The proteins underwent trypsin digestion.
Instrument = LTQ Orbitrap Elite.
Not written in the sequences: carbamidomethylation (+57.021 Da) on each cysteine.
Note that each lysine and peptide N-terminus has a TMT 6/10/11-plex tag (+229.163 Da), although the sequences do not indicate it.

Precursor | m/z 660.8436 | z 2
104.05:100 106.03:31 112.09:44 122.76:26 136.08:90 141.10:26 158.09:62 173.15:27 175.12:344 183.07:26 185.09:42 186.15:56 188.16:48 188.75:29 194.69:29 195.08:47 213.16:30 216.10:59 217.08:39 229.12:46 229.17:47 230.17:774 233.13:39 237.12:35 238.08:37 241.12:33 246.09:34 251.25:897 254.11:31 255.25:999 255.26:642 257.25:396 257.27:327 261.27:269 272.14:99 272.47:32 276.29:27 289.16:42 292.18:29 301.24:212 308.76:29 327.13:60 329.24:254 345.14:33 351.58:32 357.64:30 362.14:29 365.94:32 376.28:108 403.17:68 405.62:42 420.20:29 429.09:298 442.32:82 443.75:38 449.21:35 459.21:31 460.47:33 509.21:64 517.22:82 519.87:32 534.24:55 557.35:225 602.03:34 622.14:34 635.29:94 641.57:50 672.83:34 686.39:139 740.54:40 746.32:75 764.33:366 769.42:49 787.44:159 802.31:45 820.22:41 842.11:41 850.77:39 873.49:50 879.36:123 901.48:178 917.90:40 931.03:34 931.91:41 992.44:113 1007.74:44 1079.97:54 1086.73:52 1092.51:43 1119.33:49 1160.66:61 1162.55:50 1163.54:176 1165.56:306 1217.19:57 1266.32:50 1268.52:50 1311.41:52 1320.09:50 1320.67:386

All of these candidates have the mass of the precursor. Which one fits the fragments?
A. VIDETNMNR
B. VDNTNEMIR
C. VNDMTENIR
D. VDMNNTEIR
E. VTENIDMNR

The answer is A. Per candidate, the matched b and y ions number 14 for A, 3 for B, 3 for C, 3 for D and 6 for E.

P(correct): 99%
Peaks accounted for: 175.12 y1, 289.16 y2, 420.20 y3, 534.24 y4, 635.29 y5, 764.33 y6, 879.36 y7, 992.44 y8, 329.24 b1, 442.32 b2, 557.35 b3, 686.39 b4, 787.44 b5, 901.48 b6, 158.09 y1-17, 272.14 y2-17, 403.17 y3-17, 517.22 y4-17, 746.32 y6-18, 769.42 b5-18, 301.24 a1, 873.49 a6, 1320.67 p, 327.13 int ETN-18, 345.14 int ETN, 459.21 int IDET, 104.05 M immonium, 112.09 R-17 immonium, 230.17 intact tag